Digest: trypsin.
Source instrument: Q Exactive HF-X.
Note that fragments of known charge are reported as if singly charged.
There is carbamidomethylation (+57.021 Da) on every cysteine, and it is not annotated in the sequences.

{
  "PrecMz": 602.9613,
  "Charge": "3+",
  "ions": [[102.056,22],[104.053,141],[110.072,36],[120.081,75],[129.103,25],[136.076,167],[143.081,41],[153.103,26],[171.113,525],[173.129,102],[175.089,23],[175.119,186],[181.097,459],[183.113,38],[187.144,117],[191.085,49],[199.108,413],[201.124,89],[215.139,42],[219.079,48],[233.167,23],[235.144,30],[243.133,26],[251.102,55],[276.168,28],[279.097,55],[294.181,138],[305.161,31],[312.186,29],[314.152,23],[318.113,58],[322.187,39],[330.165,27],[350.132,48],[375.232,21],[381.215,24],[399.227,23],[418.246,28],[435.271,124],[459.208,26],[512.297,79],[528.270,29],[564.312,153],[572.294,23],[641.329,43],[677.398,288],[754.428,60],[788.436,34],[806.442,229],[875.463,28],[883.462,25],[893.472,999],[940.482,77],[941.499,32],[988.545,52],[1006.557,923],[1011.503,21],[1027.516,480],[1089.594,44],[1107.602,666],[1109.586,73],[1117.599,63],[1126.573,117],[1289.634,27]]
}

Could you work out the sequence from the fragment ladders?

Converting the precursor at m/z 602.9613 (3+) to neutral mass gives 1805.862 Da.

The y ladder begins at 19.018 (water plus a proton) and is read from the C-terminus:
y1 175.119: +156.101 = R
y2 276.168: +101.049 = T
y3 375.232: +99.064 = V
y4 512.297: +137.065 = H
y5 641.329: +129.032 = E
y6 754.428: +113.099 = L/I
y7 883.462: +129.034 = E
y8 940.482: +57.020 = G
y9 1027.516: +87.034 = S
y10 1126.573: +99.057 = V
y11 1289.634: +163.061 = Y
How far from the last y ion to MH+? 517.24 = a gap that this step does not resolve

Putting the steps together: <gap 517.24>YVSGELEHVTR. This is not a full sequence. Leu and Ile weigh the same, so both are written L.

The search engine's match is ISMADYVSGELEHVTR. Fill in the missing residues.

ISMAD accounts for the 517.24 gap (calc. 517.221).
Calculated mass 1805.862 Da; observed 1805.862 Da.

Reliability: very strong, 99%
Peak identities:
mz,ion
175.119,y1 +R
276.168,y2 +T
375.232,y3 +V
512.297,y4 +H
641.329,y5 +E
754.428,y6 +L
883.462,y7 +E
940.482,y8 +G
1027.516,y9 +S
1126.573,y10 +V
1289.634,y11 +Y
201.124,b2 +IS
183.113,b2-H2O
314.152,b3-H2O
173.129,a2
318.113,int MAD
350.132,int ADY
102.056,E immonium
104.053,M immonium
110.072,H immonium
136.076,Y immonium